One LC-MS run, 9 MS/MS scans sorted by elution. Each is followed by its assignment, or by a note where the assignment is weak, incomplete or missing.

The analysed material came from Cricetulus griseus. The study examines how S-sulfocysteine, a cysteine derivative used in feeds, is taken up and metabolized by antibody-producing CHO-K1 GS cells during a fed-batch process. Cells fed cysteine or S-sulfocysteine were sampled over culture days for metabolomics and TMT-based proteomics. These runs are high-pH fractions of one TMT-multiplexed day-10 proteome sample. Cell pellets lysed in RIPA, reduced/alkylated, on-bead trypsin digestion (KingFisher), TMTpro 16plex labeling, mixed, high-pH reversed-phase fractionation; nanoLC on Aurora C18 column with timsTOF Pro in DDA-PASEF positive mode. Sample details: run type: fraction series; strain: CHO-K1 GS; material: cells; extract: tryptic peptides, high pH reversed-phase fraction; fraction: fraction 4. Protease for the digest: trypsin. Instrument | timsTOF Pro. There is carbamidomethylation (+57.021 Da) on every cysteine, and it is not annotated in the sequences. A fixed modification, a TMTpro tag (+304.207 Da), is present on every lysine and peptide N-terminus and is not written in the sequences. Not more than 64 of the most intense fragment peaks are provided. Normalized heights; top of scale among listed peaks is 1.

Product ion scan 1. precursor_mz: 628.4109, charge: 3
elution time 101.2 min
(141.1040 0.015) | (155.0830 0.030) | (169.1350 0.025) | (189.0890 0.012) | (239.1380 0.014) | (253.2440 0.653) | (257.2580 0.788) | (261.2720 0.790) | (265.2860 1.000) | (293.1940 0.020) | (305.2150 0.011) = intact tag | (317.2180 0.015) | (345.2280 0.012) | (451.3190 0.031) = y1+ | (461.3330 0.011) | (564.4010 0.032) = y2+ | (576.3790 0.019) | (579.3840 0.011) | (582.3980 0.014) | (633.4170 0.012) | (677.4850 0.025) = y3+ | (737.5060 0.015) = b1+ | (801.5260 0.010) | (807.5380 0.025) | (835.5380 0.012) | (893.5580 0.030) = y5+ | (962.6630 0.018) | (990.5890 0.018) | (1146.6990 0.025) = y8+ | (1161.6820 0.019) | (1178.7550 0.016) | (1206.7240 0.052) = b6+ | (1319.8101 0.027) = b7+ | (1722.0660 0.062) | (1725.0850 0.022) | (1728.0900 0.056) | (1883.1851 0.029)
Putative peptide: KGPVSELLK (0.85)

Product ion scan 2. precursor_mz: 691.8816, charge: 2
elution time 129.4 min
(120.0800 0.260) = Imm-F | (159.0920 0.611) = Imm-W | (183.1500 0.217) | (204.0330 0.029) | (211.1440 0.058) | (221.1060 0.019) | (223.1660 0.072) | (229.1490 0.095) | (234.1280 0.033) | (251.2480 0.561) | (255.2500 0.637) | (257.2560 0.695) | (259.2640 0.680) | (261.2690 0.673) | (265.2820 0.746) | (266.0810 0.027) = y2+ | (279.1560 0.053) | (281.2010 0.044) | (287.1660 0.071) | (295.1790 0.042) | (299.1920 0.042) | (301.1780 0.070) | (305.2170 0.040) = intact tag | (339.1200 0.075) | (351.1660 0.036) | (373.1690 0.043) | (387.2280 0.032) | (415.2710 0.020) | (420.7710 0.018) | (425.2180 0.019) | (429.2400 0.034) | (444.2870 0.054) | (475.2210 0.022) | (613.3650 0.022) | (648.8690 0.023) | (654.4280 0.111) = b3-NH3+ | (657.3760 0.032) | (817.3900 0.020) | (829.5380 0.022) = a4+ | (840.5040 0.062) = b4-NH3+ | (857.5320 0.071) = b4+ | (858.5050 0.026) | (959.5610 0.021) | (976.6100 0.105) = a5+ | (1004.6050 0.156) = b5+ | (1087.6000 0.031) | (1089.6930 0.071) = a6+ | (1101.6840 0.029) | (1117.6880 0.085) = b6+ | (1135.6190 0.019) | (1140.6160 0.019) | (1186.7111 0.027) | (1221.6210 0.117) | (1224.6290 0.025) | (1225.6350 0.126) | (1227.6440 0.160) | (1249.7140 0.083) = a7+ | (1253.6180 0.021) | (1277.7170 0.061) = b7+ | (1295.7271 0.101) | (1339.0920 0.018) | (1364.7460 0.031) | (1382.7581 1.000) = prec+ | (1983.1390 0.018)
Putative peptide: RPLWFICS (0.45)

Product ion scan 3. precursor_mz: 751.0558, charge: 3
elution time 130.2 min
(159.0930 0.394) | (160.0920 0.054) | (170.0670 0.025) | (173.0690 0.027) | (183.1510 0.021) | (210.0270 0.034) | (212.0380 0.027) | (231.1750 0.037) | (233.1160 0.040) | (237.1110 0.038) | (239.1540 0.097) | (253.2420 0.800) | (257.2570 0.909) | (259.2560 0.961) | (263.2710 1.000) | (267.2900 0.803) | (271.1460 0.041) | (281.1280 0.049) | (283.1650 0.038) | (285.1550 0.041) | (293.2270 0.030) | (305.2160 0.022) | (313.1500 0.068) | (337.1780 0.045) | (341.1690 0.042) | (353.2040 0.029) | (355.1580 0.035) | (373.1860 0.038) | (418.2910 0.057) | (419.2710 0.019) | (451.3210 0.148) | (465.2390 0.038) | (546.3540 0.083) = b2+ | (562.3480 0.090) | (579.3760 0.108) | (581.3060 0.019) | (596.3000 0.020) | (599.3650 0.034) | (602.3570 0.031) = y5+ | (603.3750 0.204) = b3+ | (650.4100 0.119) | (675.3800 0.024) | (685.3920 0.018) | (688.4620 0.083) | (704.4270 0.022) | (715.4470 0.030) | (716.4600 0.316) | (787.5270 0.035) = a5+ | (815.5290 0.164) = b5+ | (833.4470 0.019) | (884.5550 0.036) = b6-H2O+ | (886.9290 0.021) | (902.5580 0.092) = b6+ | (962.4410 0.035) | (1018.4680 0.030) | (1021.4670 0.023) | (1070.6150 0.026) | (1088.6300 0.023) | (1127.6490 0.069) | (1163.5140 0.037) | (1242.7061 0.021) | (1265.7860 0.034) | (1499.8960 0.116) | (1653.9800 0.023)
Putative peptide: QLGVLSPSGTDCELSNLR selected as M+1 (0.40)

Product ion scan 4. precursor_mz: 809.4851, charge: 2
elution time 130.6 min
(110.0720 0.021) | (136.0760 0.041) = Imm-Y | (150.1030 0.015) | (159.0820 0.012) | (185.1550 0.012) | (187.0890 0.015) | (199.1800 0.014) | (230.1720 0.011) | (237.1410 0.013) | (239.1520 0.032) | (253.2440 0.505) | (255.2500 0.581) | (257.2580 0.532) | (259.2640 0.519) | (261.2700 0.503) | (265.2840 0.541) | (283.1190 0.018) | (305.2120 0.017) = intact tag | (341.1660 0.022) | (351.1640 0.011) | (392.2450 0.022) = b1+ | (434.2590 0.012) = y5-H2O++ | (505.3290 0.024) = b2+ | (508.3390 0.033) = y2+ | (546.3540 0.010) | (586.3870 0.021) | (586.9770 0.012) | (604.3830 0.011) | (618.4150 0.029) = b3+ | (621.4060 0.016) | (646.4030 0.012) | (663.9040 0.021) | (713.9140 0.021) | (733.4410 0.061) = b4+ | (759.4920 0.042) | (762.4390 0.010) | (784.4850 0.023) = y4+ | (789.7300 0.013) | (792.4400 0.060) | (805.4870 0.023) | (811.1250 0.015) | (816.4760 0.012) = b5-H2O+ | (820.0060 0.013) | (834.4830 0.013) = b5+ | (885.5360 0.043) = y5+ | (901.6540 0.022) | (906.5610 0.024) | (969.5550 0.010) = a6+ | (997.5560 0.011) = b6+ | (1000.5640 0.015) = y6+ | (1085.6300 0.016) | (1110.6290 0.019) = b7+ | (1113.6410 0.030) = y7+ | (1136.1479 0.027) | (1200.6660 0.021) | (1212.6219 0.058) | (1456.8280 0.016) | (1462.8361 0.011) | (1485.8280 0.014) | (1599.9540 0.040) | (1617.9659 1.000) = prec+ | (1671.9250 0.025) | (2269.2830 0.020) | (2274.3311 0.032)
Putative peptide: SILDTYLGK (0.90)

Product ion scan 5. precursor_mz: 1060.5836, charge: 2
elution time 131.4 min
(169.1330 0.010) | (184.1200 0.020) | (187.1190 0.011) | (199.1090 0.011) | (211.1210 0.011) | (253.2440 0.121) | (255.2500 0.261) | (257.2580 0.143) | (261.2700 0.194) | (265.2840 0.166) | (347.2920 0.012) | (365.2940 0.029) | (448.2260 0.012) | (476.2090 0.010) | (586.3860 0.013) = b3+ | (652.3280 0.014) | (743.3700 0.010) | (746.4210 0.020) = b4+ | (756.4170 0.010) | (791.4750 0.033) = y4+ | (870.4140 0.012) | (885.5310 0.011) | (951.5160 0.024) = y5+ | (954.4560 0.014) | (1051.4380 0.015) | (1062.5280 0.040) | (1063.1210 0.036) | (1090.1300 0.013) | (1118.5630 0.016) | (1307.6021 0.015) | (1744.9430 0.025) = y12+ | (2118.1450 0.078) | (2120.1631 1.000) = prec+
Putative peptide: APICNPVLCPWGK (0.85)

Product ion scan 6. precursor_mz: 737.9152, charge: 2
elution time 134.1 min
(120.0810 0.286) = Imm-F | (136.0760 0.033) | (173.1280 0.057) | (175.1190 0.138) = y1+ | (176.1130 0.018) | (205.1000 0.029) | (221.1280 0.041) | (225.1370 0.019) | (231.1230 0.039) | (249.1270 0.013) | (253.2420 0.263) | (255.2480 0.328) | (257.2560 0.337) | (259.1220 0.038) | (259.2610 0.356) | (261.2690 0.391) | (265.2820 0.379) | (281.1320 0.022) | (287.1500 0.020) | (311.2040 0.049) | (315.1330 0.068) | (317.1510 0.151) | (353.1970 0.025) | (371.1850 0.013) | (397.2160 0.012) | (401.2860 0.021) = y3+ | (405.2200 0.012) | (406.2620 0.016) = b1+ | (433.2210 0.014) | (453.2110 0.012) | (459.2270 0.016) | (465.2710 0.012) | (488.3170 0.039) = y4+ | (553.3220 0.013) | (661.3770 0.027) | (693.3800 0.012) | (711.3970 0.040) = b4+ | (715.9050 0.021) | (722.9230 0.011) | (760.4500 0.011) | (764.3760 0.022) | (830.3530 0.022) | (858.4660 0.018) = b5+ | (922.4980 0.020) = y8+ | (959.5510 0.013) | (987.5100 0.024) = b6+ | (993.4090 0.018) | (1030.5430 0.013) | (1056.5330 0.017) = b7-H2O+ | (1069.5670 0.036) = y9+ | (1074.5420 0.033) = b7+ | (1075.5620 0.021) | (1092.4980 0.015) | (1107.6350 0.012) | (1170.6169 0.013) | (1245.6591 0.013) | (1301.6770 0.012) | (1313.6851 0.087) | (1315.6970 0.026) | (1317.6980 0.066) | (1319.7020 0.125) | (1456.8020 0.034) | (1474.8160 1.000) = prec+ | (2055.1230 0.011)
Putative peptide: TFGTFESILR (0.90)

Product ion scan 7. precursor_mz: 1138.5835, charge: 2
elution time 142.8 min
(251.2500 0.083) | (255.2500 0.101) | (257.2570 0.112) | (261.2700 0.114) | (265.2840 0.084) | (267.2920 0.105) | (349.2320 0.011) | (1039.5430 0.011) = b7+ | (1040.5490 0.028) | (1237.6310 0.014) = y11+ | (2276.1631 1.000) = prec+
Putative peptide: NSLFTGDPLGTGQFSFQR (0.60)

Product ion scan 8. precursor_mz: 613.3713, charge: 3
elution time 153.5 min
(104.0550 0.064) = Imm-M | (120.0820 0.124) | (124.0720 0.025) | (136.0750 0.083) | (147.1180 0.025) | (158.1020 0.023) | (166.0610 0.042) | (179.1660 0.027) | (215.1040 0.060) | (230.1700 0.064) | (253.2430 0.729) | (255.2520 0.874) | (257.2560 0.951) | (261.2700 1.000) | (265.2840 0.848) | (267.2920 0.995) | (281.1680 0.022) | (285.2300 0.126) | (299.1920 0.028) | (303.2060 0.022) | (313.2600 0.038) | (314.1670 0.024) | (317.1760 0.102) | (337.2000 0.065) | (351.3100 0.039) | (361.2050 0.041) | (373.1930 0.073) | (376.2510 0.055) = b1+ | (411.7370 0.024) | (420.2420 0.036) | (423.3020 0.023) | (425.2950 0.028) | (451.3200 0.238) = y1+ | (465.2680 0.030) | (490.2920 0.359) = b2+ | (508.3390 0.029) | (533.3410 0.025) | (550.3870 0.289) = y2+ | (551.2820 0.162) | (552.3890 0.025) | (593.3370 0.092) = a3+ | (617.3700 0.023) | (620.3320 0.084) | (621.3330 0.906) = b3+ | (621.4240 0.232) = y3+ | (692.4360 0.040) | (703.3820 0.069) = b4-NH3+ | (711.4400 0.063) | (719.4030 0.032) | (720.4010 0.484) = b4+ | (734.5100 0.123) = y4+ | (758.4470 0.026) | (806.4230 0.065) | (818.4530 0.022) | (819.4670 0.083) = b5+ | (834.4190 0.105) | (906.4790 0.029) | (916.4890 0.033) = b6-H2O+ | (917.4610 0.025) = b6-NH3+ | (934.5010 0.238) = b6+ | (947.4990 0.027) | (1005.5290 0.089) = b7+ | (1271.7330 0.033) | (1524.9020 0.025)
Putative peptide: ANMVVDAVLAVK (0.99)

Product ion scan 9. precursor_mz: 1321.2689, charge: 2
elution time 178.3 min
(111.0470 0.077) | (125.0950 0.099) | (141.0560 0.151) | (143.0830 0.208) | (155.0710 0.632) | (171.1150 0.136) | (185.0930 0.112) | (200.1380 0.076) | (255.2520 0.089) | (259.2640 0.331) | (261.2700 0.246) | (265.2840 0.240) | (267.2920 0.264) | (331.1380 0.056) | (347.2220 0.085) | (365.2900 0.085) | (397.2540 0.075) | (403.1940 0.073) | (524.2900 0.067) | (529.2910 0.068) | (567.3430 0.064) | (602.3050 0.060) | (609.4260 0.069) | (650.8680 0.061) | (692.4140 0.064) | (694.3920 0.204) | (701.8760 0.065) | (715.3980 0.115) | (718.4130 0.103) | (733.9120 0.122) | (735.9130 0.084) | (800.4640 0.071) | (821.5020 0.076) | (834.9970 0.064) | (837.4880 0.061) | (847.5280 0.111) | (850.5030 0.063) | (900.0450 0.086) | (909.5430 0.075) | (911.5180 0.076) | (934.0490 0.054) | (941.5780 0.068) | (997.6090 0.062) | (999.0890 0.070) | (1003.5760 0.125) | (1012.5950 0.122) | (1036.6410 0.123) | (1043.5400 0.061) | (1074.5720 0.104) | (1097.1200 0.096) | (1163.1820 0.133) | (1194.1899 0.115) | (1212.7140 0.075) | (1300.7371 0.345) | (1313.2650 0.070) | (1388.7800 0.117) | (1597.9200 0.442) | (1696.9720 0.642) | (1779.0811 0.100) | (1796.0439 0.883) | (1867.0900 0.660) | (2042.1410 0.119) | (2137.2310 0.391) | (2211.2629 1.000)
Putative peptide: no reliable match